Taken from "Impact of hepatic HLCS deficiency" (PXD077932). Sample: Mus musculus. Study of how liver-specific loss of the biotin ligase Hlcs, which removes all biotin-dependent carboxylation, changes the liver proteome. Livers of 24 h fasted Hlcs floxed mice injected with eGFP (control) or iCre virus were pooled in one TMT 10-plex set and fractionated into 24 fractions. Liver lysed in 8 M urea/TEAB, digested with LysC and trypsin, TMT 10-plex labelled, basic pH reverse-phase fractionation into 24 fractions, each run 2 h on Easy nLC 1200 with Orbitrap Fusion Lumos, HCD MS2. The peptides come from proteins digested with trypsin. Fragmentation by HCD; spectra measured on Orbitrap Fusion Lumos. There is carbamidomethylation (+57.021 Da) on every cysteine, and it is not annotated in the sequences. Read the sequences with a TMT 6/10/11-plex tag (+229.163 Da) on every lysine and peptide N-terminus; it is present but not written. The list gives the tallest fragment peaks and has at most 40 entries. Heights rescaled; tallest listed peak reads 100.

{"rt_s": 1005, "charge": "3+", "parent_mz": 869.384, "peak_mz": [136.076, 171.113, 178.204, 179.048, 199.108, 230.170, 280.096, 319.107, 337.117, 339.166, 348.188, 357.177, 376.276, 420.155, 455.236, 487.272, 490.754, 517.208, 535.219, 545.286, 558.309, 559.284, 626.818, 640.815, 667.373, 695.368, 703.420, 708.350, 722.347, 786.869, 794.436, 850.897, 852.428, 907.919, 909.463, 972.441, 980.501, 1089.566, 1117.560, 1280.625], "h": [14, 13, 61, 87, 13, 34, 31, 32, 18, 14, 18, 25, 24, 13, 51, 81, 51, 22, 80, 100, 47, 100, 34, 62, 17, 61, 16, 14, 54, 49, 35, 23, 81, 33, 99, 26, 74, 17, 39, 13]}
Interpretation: AADAHVDAHYYEQNEQPTGTC
How sure: 0.99
PTMs: only the fixed ones | Calculated mass: 2605.1342 Da | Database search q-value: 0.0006 | Source protein: Adenosine kinase (Adk, P55264) | Species: Mus musculus | Measured neutral mass: 2605.130 Da | Cleavage: one end was not made by the enzyme
Peak annotations: 136.076: Imm-Y; 171.113: int. PT-CO; 179.048: y1; 199.108: int. PT; 230.170: intact tag; 280.096: y2; 319.107: y3-H2O; 337.117: y3; 348.188: b5++; 357.177: int. PTGT; 420.155: y4-H2O; 455.236: b7++; 487.272: b3; 490.754: b8++; 517.208: y5-H2O; 535.219: y5; 558.309: b4; 559.284: b9++; 640.815: b10++; 667.373: a5; 695.368: b5; 722.347: b11++; 786.869: b12++; 794.436: b6; 850.897: b13++; 907.919: b14++; 909.463: b7; 972.441: b15++; 980.501: b8; 1089.566: a9; 1117.560: b9; 1280.625: b10